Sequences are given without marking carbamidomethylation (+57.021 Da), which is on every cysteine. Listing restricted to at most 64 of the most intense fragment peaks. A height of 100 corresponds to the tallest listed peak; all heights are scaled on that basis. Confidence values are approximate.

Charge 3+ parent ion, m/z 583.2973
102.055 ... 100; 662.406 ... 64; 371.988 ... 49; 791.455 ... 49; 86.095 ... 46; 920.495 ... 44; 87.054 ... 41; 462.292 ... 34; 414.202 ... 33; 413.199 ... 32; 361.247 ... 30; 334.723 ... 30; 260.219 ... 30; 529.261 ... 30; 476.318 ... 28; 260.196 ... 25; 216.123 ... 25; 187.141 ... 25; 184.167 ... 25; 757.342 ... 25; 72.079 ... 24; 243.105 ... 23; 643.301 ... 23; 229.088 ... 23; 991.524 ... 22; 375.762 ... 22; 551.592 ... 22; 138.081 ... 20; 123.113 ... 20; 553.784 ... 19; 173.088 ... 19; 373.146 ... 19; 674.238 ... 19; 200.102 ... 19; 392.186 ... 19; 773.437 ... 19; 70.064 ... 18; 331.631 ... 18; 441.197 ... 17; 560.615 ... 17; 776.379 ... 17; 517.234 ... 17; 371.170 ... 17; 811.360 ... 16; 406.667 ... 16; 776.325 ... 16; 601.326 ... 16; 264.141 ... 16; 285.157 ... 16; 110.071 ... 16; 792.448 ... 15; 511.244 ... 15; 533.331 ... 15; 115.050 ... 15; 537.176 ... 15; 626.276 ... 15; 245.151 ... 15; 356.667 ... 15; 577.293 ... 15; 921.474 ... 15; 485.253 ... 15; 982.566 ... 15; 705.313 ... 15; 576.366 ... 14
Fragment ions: {"260.196": "y2+ +LK", "361.247": "y3+ +T", "462.292": "y4+ +T", "662.406": "y6+ +SL", "791.455": "y7+ +E", "920.495": "y8+ +E", "991.524": "y9+ +A", "529.261": "b5+", "643.301": "b7+ +GG", "757.342": "b8+ +N", "773.437": "y7-H2O+", "441.197": "b4-NH3+", "511.244": "b5-H2O+", "626.276": "b7-NH3+", "811.360": "b9-NH3+", "577.293": "prec-H2O+++", "86.095": "Imm-L/I", "87.054": "Imm-N", "102.055": "Imm-E"}
Assignment: QSELAGGNAEESLTTLK, very strong, 99%
Formula: C72H122N20O30 | Mass error: +3.7 ppm | Explained intensity: 41% | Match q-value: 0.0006 | Neutral mass: 1746.870 Da | Order not shown by the fragments: Q1-A5, S12-L13, L16-K17

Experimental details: Source organism: Haloferax mediterranei ATCC 33500. Conditions of this sample: strain: R-4 (ATCC 33500); material: membrane fraction (detergent micelles); genotype: wild type; treatment: anaerobic with 50 mM nitrate (denitrifying); time: 6 days anaerobic incubation; medium: 20% salt water with 0.5% yeast extract; extract: Triton X-100 solubilised membrane proteins; method: reversed-phase peptide LC, positive ESI QTOF, Auto MS/MS. enzyme=trypsin. Fragmentation mode: CID.